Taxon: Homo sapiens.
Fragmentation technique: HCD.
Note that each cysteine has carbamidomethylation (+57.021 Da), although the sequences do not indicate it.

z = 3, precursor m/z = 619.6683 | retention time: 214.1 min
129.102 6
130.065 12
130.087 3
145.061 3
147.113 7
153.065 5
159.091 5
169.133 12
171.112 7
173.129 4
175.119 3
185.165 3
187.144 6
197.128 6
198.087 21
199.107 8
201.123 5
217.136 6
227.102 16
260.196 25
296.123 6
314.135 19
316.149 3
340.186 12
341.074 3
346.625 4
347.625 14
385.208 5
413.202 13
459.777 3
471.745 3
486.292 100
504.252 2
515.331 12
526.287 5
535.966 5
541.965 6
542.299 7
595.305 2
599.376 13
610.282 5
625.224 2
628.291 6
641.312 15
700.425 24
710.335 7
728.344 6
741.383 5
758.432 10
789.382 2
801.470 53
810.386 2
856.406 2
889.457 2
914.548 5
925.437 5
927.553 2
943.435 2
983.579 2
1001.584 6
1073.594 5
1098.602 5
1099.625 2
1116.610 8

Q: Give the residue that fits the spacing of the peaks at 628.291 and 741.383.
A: The gap amounts to 113.092; the matching residue is leucine or isoleucine (L/I) at residue mass 113.084.

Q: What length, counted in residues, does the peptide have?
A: 18 residues.

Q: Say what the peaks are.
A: 147.113 y1 +K, 260.196 y2 +L, 486.292 y4 +PE, 599.376 y5 +I, 700.425 y6 +T, 801.470 y7 +T, 914.548 y8 +L, 1001.584 y9 +S, 1116.610 y10 +D, 145.061 b2 +GS, 628.291 b7, 741.383 b8 +L, 856.406 b9 +D, 943.435 b10 +S, 129.102 y1-18, 130.087 y1-17, 983.579 y9-18, 1098.602 y10-18, 198.087 b3-18, 610.282 b7-18, 171.112 PT-28 internal, 173.129 SL-28 internal, 199.107 PT internal, 201.123 SL internal, 227.102 PE internal, 296.123 PTD-18 internal, 314.135 PTD internal, 316.149 TDV internal, 340.186 IPE internal, 413.202 PTDV internal, 526.287 PTDVL internal, 641.312 PTDVLD internal

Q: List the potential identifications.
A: {"GSAPTDVLDSLTTIPELK": 0.99}

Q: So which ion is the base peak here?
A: m/z 486.292 is labelled y4, which refers to the last 4 residues (PELK), charge 1+.

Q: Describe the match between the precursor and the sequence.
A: Theory gives m/z 619.6666; the error is then +2.8 ppm.

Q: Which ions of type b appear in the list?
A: b2, b7, b8, b9 and b10.